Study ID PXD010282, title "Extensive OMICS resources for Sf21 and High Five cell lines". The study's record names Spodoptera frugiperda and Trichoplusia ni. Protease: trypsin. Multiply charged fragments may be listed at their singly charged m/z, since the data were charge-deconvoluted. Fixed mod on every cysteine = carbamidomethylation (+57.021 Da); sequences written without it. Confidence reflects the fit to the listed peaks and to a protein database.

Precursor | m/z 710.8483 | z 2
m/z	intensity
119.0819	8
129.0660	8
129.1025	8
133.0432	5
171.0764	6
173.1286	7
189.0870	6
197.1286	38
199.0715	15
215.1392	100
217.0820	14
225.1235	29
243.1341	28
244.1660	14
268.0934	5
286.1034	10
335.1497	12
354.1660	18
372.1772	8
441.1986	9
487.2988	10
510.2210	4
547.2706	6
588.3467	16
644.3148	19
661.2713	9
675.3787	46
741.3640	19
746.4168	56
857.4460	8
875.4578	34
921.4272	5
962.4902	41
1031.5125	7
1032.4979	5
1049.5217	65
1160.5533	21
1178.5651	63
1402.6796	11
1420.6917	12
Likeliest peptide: EIESSEASTSRPK (confidence 0.99)
Elemental formula: C57H97N17O25
Matched intensity: 79%
Cleavages seen: 9 of 12
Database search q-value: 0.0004
Precursor neutral mass: 1419.682 Da
Annotated peaks: 129.1025 -> y1-H2O+ | 171.0764 -> internal ST-H2O | 189.0870 -> internal ST | 199.0715 -> internal ES-H2O | 215.1392 -> a2+ | 217.0820 -> internal ES | 225.1235 -> b2-H2O+ | 243.1341 -> b2+ | 244.1660 -> y2+ | 354.1660 -> b3-H2O+ | 372.1772 -> b3+ | 441.1986 -> b4-H2O+ | 487.2988 -> y4+ | 588.3467 -> y5+ | 675.3787 -> y6+ | 746.4168 -> y7+ | 857.4460 -> y8-H2O+ | 875.4578 -> y8+ | 962.4902 -> y9+ | 1031.5125 -> y10-H2O+ | 1032.4979 -> y10-NH3+ | 1049.5217 -> y10+ | 1160.5533 -> y11-H2O+ | 1178.5651 -> y11+ | 1420.6917 -> p+